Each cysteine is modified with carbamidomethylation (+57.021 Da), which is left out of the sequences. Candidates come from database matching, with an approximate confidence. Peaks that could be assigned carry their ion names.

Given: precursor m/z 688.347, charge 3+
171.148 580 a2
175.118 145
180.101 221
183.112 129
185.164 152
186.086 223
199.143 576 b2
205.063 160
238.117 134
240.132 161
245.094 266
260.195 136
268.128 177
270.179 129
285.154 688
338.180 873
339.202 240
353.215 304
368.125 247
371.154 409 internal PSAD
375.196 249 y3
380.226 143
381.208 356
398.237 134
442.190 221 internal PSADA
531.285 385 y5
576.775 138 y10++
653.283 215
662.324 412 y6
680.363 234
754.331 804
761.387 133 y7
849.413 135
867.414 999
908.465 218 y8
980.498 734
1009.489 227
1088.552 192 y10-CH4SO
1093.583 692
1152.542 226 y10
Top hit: VVISAPSADAPM[Oxidation]FVMGVNNK, probability 0.90
Bond coverage: 7 of 19
Neutral mass: 2062.019 Da

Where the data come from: Proteolysis was carried out with trypsin. Data were collected on Q Exactive.